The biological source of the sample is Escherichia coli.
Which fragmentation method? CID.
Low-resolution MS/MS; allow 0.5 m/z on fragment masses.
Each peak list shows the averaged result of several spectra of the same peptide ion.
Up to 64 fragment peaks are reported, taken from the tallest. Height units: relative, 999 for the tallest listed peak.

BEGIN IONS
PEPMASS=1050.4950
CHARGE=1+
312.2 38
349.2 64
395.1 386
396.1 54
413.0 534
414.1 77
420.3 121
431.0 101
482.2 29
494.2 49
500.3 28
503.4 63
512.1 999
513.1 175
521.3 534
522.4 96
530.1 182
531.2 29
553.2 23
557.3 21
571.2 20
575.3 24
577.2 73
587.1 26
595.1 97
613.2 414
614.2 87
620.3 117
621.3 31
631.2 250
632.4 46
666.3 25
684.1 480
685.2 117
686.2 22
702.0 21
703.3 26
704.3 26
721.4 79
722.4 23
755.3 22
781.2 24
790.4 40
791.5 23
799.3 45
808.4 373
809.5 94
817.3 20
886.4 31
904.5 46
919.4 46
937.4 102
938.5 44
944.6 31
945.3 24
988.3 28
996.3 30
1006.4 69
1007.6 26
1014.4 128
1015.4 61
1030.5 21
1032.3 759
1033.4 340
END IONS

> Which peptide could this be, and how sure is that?
[+42.0106]-AESTVTADSK (confident)

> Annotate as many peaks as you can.
420.3 (y4), 521.3 (y5), 620.3 (y6), 808.4 (y8), 937.4 (y9), 431.0 (b4), 530.1 (b5), 631.2 (b6), 413.0 (b4-H2O), 512.1 (b5-H2O), 613.2 (b6-H2O), 684.1 (b7-H2O), 1032.3 (p-H2O), 414.1 (b4-H2O 13C), 513.1 (b5-H2O 13C), 522.4 (y5 13C), 531.2 (b5 13C), 614.2 (b6-H2O 13C), 621.3 (y6 13C), 685.2 (b7-H2O 13C), 809.5 (y8 13C), 938.5 (y9 13C)

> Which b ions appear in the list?
b4, b5 and b6.